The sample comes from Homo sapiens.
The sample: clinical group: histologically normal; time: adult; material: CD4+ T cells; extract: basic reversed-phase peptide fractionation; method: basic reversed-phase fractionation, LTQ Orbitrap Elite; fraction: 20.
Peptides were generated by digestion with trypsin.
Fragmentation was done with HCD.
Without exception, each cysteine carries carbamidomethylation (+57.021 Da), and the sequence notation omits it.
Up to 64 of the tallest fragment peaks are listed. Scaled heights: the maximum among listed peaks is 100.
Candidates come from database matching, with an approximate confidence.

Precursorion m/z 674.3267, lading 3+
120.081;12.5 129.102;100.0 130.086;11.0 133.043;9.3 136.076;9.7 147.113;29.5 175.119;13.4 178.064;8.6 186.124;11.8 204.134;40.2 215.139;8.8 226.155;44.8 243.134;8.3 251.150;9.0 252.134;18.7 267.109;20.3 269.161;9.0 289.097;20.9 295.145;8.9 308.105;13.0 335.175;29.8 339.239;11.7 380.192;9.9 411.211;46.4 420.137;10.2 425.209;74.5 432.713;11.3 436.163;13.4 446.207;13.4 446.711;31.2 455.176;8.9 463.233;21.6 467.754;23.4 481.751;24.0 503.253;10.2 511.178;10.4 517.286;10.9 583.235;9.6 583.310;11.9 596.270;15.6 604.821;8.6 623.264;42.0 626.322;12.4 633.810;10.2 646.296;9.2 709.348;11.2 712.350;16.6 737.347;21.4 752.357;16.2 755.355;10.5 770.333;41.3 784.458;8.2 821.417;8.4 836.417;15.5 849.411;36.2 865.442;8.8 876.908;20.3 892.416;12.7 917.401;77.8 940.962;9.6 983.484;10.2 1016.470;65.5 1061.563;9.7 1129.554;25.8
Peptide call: (carb)-PKLEDEHLVFFCQMGK
Certainty: 0.99
Mods: carbamylation on the N-terminus
Backbone bonds with an ion: 12 of 15
Observed mass: 2019.958 Da
Order not shown by the fragments: L3-E6
Peaks accounted for:
120.081;12.5 [F immonium] 129.102;100.0 [y1-H2O] 130.086;11.0 [y1-NH3] 133.043;9.3 [C(cam) immonium] 136.076;9.7 [?] 147.113;29.5 [y1] 175.119;13.4 [?] 178.064;8.6 [?] 186.124;11.8 [y2-H2O] 204.134;40.2 [y2] 215.139;8.8 [int LE-CO] 226.155;44.8 [?] 243.134;8.3 [int LE] 251.150;9.0 [b2-H2O] 252.134;18.7 [b2-NH3] 267.109;20.3 [int EH] 269.161;9.0 [b2] 289.097;20.9 [int CQ] 295.145;8.9 [int FF] 308.105;13.0 [int FC] 335.175;29.8 [y3] 339.239;11.7 [?] 380.192;9.9 [int EHL] 411.211;46.4 [?] 420.137;10.2 [int CQM] 425.209;74.5 [?] 432.713;11.3 [?] 436.163;13.4 [int FCQ] 446.207;13.4 [y4-NH3] 446.711;31.2 [b7(2+)] 455.176;8.9 [int FFC] 463.233;21.6 [y4] 467.754;23.4 [?] 481.751;24.0 [?] 503.253;10.2 [b8(2+)] 511.178;10.4 [int EDEH] 517.286;10.9 [?] 583.235;9.6 [int FFCQ] 583.310;11.9 [?] 596.270;15.6 [?] 604.821;8.6 [?] 623.264;42.0 [y5] 626.322;12.4 [?] 633.810;10.2 [y10(2+)] 646.296;9.2 [?] 709.348;11.2 [?] 712.350;16.6 [?] 737.347;21.4 [b6-H2O] 752.357;16.2 [?] 755.355;10.5 [b6] 770.333;41.3 [y6] 784.458;8.2 [?] 821.417;8.4 [?] 836.417;15.5 [?] 849.411;36.2 [?] 865.442;8.8 [?] 876.908;20.3 [y14(2+)] 892.416;12.7 [b7] 917.401;77.8 [y7] 940.962;9.6 [y15(2+)] 983.484;10.2 [?] 1016.470;65.5 [y8] 1061.563;9.7 [?] 1129.554;25.8 [y9]